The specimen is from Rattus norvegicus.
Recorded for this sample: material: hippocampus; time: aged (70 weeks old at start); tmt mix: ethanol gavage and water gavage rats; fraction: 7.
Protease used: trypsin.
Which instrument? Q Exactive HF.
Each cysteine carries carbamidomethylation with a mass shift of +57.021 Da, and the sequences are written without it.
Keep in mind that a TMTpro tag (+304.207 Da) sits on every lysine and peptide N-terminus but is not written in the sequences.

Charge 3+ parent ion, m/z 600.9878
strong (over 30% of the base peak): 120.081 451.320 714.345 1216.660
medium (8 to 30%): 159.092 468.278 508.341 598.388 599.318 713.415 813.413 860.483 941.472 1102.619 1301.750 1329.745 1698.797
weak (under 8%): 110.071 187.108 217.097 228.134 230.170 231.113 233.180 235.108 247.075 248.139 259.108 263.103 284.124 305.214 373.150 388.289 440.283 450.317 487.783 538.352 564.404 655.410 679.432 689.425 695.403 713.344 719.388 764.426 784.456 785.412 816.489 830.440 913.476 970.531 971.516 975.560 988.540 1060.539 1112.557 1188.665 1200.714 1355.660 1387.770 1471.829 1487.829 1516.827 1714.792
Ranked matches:
#1 YMDVQFDFK (99%)
Formula: C72[13C]14H127N13[15N]4O22S
Monoisotopic mass: 1799.9413 Da
Matched intensity: 61%
Source protein: Unconventional myosin-Ic (Myo1c, Q63355)
Species: Rattus norvegicus
Residues whose order the peaks leave open: none
Matched peaks:
451.320	y1
598.388	y2
713.415	y3
860.483	y4
988.540	y5
468.278	b1
599.318	b2
714.345	b3
813.413	b4
941.472	b5
695.403	y3-H2O
970.531	y5-H2O
971.516	y5-NH3
440.283	a1
913.476	a5
228.134	int. VQ
235.108	int. FD-CO
247.075	int. MD
263.103	int. FD
120.081	imm F
305.214	cleaved tag